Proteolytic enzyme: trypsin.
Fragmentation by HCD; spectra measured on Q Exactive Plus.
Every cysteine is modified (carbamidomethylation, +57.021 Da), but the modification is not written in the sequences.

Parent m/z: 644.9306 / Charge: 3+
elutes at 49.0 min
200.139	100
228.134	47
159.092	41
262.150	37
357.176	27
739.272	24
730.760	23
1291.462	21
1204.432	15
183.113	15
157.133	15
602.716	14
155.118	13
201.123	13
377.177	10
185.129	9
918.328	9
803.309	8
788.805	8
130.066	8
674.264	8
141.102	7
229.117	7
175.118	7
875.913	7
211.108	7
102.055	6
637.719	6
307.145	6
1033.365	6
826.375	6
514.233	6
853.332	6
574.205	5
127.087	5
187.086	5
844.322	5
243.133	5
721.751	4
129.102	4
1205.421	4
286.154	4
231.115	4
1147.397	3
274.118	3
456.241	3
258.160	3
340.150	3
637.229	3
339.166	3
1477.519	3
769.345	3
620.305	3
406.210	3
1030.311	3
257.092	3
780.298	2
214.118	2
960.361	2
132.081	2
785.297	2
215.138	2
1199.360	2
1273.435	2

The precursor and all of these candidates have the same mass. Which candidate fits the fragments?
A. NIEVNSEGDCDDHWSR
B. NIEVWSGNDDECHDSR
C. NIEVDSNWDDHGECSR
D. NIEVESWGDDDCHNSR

NIEVWSGNDDECHDSR, option B.

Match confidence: 99%
Fragment assignments: immonium E 102.055, immonium W 159.092, y1 175.118, a2 200.139, EV-CO internal 201.123, b2-NH3 211.108, IE-CO internal 215.138, b2 228.134, EV internal 229.117, IE internal 243.133, VW-CO internal 258.160, y2 262.150, WS internal 274.118, VW internal 286.154, b3-H2O 339.166, b3-NH3 340.150, b3 357.176, y3 377.177, b4 456.241, y4 514.233, y9^2 574.205, y10^2 602.716, y11-H2O^2 637.229, y11-NH3^2 637.719, y5 674.264, y12-NH3^2 730.760, y12^2 739.272, b7-NH3 769.345, y13-NH3^2 780.298, y6-H2O 785.297, y13^2 788.805, y6 803.309, y14-H2O^2 844.322, y14^2 853.332, y7 918.328, y8 1033.365, y9 1147.397, y10 1204.432, y11-H2O 1273.435, y11 1291.462